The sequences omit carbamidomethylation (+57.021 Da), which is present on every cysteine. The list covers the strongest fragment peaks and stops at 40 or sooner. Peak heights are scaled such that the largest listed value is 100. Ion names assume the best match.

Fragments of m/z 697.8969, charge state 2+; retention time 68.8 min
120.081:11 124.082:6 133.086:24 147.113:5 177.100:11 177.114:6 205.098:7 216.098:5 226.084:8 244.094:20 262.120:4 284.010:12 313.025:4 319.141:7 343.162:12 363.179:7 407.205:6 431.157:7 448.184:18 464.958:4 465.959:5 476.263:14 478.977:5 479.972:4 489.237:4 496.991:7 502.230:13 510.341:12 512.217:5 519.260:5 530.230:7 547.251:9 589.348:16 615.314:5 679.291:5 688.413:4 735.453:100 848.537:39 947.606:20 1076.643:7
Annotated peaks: 147.113 = y1; 510.341 = y4; 735.453 = y6; 848.537 = y7; 947.606 = y8; 1076.643 = y9; 205.098 = b2; 319.141 = b3; 448.184 = b4; 547.251 = b5; 431.157 = b4-17; 530.230 = b5-17; 177.100 = a2; 519.260 = a5; 216.098 = internal NE-28; 226.084 = internal NE-18; 244.094 = internal NE; 262.120 = internal FN; 343.162 = internal NEV; 363.179 = internal PQH; 476.263 = internal IPQH; 589.348 = internal PQHLL; 120.081 = imm(F)
Ranking: {"GFNEVIPQHLLK": "99%"}
Modifications: none
Calculated mass: 1393.7718 Da
Mass error: +5.3 ppm
Matched intensity: 75%
Bond coverage: 7 of 11
Source protein: E3 ubiquitin-protein ligase SMURF2 (SMURF2, Q9HAU4)
Location: 604-615
Observed mass: 1393.779 Da
Residues whose order the peaks leave open: G1-F2, P7-Q8, H9-L11

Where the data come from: Species sampled: Homo sapiens. Digestion of the proteins employed trypsin. Spectra were acquired by HCD fragmentation.